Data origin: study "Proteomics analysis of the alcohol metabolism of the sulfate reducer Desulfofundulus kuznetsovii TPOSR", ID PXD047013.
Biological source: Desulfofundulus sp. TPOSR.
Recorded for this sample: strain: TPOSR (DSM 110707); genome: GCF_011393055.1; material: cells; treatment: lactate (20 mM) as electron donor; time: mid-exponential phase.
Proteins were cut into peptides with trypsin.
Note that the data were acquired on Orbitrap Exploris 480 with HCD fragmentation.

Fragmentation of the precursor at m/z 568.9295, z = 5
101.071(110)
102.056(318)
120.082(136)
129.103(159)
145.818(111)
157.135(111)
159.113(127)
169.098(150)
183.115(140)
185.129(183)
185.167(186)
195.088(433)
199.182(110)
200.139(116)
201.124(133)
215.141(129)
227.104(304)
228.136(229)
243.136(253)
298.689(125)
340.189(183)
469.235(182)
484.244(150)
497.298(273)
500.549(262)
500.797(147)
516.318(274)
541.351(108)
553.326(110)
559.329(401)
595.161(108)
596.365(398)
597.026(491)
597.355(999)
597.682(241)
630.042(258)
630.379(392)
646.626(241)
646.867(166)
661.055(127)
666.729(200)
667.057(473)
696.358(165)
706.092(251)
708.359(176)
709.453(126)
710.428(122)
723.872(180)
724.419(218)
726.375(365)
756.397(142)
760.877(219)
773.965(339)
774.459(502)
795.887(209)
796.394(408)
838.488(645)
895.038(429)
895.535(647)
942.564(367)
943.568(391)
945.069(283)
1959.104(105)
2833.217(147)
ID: VSAPELEVQVLEVSRPVEGIIVHRGK
ID confidence: highly likely, 90%
Could also be: none
Chemical formula: C126H214N36O38 | Error: +6.7 ppm | Backbone bonds with an ion: 10 of 25 | Protein match: Alanine--tRNA ligase (alaS, A0A1M6ID53) | Order not shown by the fragments: V1-E5, L6-E7, V8-Q9, S14-I20, H23-K26
Labelled peaks: 101.071 is imm. Q; 102.056 is imm. E; 129.103 is y1-H2O; 159.113 is a2; 169.098 is b2-H2O; 298.689 is y5++; 340.189 is internal-PEL; 469.235 is internal-PELE; 484.244 is b5; 497.298 is y4; 516.318 is y14+++; 559.329 is y15+++; 596.365 is y5; 597.026 is y16+++; 630.042 is y17+++; 630.379 is y17+++ isotope; 696.358 is internal-PELEVQ; 708.359 is b7-H2O; 709.453 is y6; 724.419 is y13++; 726.375 is b7; 773.965 is y14++; 838.488 is y15++; 895.038 is y16++; 895.535 is y16++ isotope